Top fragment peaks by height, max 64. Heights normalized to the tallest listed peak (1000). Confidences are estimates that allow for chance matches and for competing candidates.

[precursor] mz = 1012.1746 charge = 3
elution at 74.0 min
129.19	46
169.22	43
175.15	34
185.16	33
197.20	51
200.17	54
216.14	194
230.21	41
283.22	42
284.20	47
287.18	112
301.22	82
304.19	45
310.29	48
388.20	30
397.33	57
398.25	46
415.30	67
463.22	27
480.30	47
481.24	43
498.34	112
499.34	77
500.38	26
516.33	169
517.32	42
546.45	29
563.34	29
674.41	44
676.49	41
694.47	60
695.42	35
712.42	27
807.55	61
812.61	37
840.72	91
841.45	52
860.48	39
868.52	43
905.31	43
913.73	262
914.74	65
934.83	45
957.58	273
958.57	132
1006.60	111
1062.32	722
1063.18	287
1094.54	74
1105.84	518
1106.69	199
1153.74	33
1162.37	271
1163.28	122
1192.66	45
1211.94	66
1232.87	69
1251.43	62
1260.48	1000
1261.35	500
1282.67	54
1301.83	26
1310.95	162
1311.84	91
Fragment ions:
y1 175.15
b2 216.14
b3 287.18
b4-H2O 397.33
b4 415.30
b5-H2O 498.34
b5 516.33
b5 M+1 517.32
y5 546.45
y6 674.41
b7-H2O 694.47
b7 712.42
y24^3 840.72
y8 860.48
y17^2 913.73
y9 957.58
y9 M+1 958.57
precursor-H2O^3 1006.60
y20^2 1062.32
y10 1094.54
y21^2 1105.84
y22^2 1162.37
b12-NH3 1192.66
y24^2 1260.48
y12 1282.67
y25^2 1310.95
What it could be:
1. SQAQTPVLSPSLPDMSLSTHPSVQAGGWR (prob. 0.99)
Modifications: none; Formula: C131H208N38O43S; Intensity explained: 63%; Protein's organism: Mus musculus

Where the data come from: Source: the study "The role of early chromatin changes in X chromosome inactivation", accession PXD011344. Organism: Mus musculus. Conditions of this sample: strain: TX1072 female embryonic stem cell line or derived clone; material: embryonic stem cell nuclear extract; extract: anti-FLAG immunoprecipitation, on-bead digest. Cleavage enzyme: trypsin. For these measurements the instrument was Orbitrap Fusion and fragmentation was done by HCD. The fragment scans are low resolution (about ±0.5 m/z).